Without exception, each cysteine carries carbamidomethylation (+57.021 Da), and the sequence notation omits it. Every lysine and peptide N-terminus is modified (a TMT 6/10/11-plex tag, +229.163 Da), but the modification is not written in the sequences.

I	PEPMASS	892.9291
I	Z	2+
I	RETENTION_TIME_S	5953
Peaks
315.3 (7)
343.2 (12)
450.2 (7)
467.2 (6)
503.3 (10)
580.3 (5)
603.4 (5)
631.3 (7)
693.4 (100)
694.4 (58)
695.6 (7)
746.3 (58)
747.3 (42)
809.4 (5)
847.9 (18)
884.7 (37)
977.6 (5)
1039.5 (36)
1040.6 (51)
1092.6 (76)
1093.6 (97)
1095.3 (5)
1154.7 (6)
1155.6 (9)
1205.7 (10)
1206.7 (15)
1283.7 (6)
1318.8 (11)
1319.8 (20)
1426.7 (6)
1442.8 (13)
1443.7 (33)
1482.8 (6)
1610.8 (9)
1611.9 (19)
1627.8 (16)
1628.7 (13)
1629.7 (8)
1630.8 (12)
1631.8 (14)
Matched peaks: 467.2 (y3 +YER) | 580.3 (y4 +L) | 693.4 (y5 +L) | 1039.5 (y8 +CAD) | 1154.7 (y9 +D) | 1442.8 (y11 +CQ) | 343.2 (b1 +I) | 503.3 (b2 +C) | 631.3 (b3 +Q) | 746.3 (b4 +D) | 977.6 (b6 +CA) | 1092.6 (b7 +D) | 1205.7 (b8 +L) | 1318.8 (b9 +L) | 1610.8 (b11 +YE) | 450.2 (y3-NH3) | 315.3 (a1) | 603.4 (a3) | 694.4 (y5 iso1)
Sequence: ICQDCADLLYER
Reliability: very strong
Theoretical neutral mass: 1783.8436 Da; Error: +0.0 ppm; Matched intensity: 50%; Backbone bonds with an ion: 9 of 11; Source protein: Sec1-like protein (PAPYR_4710, A0ABQ8UJK4); Residues: 570-581; Taxon: Paratrimastix pyriformis

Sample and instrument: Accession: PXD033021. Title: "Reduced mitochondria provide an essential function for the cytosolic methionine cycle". The sample analysed here came from Paratrimastix pyriformis. The sample: material: cells; tmt channels: differential centrifugation subcellular fractions (LOPIT). Protease: trypsin. Fragment spectra were generated by CID and measured on Orbitrap Fusion. MS2 resolution: low (0.5 m/z tolerance).